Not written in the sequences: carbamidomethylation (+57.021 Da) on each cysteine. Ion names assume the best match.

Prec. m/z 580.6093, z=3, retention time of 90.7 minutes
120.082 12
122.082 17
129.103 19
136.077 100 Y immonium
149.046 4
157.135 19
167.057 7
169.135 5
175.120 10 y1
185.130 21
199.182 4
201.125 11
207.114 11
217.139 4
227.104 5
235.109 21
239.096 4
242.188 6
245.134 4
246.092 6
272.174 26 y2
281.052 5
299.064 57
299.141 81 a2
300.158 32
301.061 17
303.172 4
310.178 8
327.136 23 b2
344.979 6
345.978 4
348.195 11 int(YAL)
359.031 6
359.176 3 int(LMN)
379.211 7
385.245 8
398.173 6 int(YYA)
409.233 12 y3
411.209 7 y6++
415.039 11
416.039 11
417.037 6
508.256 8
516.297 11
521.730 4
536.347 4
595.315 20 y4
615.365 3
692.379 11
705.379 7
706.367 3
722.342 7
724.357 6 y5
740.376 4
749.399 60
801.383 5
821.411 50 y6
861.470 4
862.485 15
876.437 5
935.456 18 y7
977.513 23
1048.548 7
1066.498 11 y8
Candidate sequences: {"YYYALMNPEWHPR": "confident"}
Modifications: none | Elemental formula: C83H110N20O20S | Calculated monoisotopic mass: 1738.7926 Da | Mass error: +7.7 ppm | Bond coverage: 9 of 12 | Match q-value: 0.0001 | Source protein: Hemelipoglycoprotein, putative (IscW_ISCW021709, B7Q406) | Protein positions: 1037-1049 | Protein's organism: Ixodes scapularis | Neutral mass: 1738.806 Da
Likely also present: IADIGLAEFGR, 2+, precursor 581.32. Ions: b2 185.130, b3 300.158, y3 379.211, y4 508.256, y6 692.379, y7 749.399, y8 862.485, y9 977.513, y10 1048.548

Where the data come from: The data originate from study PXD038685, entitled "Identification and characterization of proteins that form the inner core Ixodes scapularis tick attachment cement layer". The study covers Ixodes scapularis and Oryctolagus cuniculus. The sample was digested using trypsin. Instrument | Q Exactive HF.